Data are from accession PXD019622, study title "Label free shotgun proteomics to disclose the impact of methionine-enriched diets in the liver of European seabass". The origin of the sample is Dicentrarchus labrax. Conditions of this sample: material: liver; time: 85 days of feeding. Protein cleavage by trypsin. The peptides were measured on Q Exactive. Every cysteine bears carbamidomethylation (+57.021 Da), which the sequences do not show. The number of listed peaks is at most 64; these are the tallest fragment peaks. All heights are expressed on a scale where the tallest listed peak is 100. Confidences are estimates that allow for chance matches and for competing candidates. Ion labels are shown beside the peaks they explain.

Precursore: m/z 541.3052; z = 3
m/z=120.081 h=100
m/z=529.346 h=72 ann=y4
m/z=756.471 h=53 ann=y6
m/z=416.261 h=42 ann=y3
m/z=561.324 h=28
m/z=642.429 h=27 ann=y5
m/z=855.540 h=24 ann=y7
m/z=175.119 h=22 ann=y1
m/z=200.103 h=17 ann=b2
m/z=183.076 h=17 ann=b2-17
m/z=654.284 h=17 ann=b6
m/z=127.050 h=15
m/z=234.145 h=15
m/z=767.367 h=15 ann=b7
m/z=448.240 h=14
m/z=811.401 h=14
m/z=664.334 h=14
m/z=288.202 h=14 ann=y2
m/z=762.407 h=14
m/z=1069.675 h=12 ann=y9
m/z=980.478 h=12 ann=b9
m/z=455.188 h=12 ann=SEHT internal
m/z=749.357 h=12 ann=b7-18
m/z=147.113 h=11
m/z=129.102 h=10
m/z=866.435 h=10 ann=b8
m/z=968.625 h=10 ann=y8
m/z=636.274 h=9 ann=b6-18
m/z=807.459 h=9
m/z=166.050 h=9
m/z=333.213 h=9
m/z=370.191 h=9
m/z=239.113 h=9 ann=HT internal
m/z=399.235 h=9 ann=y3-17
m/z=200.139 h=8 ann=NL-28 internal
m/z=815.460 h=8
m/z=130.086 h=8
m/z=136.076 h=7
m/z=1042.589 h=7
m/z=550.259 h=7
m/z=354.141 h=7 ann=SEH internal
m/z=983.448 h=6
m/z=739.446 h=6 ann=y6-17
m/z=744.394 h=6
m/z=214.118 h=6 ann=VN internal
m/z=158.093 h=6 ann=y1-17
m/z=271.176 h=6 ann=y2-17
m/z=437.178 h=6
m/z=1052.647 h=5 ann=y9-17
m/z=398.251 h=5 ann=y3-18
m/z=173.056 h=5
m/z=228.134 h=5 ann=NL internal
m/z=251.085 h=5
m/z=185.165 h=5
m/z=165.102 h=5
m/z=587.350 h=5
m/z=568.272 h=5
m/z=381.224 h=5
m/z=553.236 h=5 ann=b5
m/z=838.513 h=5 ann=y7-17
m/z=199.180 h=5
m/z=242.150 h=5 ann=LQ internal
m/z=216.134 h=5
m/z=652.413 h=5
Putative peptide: AQSEHTIVNLLQLR
How sure: very strong, 99%
Also possible: none in contention
Modifications: none | Calculated monoisotopic mass: 1620.8948 Da | Cleavages seen: 10 of 13 | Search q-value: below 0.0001 | From protein: GCN1 activator of EIF2AK4 (gcn1, A0A8C4H883) | Protein positions: 2610-2623 | Residues the ladder does not order: A1-Q2, S3-H5